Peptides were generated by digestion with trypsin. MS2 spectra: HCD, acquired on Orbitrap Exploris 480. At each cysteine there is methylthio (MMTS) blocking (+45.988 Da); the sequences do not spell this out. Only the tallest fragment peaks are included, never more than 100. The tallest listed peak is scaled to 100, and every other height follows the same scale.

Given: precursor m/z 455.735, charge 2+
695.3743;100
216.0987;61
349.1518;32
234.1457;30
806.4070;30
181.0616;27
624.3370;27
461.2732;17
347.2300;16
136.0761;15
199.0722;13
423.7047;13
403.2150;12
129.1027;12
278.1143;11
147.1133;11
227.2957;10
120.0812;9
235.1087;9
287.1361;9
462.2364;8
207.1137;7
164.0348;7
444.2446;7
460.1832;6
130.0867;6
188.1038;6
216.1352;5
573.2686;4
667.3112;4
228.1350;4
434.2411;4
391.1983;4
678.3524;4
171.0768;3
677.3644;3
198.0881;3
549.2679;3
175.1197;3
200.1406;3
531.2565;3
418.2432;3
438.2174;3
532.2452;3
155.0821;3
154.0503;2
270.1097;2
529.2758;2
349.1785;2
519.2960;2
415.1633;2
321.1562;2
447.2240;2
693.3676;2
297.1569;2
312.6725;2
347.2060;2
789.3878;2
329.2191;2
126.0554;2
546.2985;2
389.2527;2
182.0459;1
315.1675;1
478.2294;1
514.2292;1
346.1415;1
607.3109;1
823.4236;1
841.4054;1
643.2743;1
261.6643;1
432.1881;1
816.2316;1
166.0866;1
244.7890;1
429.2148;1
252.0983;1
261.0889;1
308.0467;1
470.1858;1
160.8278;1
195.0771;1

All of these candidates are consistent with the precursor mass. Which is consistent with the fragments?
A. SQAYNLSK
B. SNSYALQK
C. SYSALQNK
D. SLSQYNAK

A
How many b and y ions match? 9 for A, 2 for B, 2 for C and 2 for D.

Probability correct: 0.99
Annotated peaks: 147.11 -> y1 +K, 234.15 -> y2 +S, 347.23 -> y3 +L, 461.27 -> y4 +N, 624.34 -> y5 +Y, 312.67 -> y5(2+), 695.37 -> y6 +A, 216.10 -> b2 +SQ, 287.14 -> b3 +A, 129.10 -> y1-18, 130.09 -> y1-17, 216.14 -> y2-18, 329.22 -> y3-18, 444.24 -> y4-17, 607.31 -> y5-17, 677.36 -> y6-18, 678.35 -> y6-17, 806.41 -> y7-17, 403.22 -> y7-18(2+), 198.09 -> b2-18, 199.07 -> b2-17, 270.11 -> b3-17, 432.19 -> b4-18, 188.10 -> a2, 447.22 -> precursor-17(2+), 200.14 -> int. NL-28, 207.11 -> int. AY-28, 228.14 -> int. NL, 235.11 -> int. AY, 278.11 -> int. YN, 297.16 -> int. NLS-18, 315.17 -> int. NLS, 349.15 -> int. AYN, 391.20 -> int. YNL, 462.24 -> int. AYNL, 478.23 -> int. YNLS, 136.08 -> Imm-Y